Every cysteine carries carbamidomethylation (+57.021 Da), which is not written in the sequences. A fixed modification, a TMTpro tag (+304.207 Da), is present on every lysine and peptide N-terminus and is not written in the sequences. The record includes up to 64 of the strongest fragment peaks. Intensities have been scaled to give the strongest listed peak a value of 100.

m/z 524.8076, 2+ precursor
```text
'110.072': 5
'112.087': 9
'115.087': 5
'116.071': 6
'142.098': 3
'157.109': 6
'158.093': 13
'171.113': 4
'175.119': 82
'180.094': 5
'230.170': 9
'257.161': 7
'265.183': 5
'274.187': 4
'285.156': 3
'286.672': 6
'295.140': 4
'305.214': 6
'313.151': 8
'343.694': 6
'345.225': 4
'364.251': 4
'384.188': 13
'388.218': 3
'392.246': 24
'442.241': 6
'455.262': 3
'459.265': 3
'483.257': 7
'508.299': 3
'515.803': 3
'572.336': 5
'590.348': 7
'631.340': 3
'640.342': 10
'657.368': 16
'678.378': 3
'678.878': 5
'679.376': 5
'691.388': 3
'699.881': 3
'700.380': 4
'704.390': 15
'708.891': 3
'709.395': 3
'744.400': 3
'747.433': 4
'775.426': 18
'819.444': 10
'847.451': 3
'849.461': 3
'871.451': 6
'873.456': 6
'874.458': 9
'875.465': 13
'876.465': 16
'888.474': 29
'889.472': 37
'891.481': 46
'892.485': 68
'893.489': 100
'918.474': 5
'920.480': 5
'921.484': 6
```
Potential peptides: {"SPTNAVR": "confident"}
Mods: only the fixed ones
Formula: C38[13C]7H78N12[15N]2O14
Explained intensity: 38%
Backbone bonds with an ion: 5 of 6
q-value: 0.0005
Measured neutral mass: 1047.601 Da
Stretches of unproven order: P2-T3
Assigned peaks: {"175.119": "y_1", "274.187": "y_2", "345.225": "y_3", "459.265": "y_4", "657.368": "y_6", "392.246": "b_1", "590.348": "b_3", "704.390": "b_4", "775.426": "b_5", "157.109": "y_1-18", "158.093": "y_1-17", "257.161": "y_2-17", "442.241": "y_4-17", "640.342": "y_6-17", "572.336": "b_3-18", "364.251": "a_1", "747.433": "a_5", "515.803": "p-18^2", "285.156": "int NAV", "295.140": "int PTN-18", "313.151": "int PTN", "384.188": "int PTNA", "483.257": "int PTNAV", "112.087": "imm. R-17", "305.214": "tag ion"}

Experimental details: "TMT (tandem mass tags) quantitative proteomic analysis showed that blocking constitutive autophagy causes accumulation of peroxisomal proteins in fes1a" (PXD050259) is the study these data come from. Sample origin: Arabidopsis thaliana. Sample conditions: material: seedlings; medium: MS solid medium. The proteins were cleaved with trypsin. Fragment spectra were generated by HCD and measured on Q Exactive HF.